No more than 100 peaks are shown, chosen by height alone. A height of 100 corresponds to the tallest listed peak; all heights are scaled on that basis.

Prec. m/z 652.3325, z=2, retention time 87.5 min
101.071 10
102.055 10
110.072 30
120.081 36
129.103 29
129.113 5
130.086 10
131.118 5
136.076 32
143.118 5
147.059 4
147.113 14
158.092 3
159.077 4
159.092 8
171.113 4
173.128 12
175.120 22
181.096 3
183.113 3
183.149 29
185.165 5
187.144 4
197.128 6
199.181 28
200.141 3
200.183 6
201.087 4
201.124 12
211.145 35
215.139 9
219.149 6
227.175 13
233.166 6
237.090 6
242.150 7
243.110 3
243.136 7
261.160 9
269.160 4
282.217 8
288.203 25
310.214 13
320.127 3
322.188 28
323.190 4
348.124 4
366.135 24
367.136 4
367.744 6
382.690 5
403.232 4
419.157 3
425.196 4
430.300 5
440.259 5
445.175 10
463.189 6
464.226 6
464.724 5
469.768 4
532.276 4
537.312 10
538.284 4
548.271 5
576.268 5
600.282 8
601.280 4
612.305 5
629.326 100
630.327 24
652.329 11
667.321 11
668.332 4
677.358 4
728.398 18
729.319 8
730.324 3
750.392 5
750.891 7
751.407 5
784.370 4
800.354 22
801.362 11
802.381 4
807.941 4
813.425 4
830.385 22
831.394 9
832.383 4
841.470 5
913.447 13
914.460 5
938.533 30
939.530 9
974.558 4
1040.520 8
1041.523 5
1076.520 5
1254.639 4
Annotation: y1 (175.12), y2 (288.20), y3 (403.23), y4 (532.28), y5 (629.33), y6 (728.40), y7 (841.47), y8 (938.53), y8++ (469.77), b3 (366.14), b4 (463.19), b5 (576.27), y1-NH3 (158.09), y5-NH3 (612.31), b3-H2O (348.12), b4-H2O (445.18), a2 (237.09), prec++ (652.33), int. PLV (310.21), imm. E (102.06), imm. R (129.11), b3 13C (367.14), y5 13C (630.33), y8 13C (939.53)
Ranked matches:
#1 C(triox)LTPLVPEDLR	0.80

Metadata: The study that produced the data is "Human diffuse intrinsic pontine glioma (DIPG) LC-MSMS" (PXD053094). The sample was obtained from Homo sapiens. Sample conditions: material: anti-Flag immunoprecipitate from whole-cell lysate; extract: Flag affinity pull-down, SDS-PAGE gel bands. Protein cleavage by trypsin. Fragmentation by HCD; spectra measured on Q Exactive HF.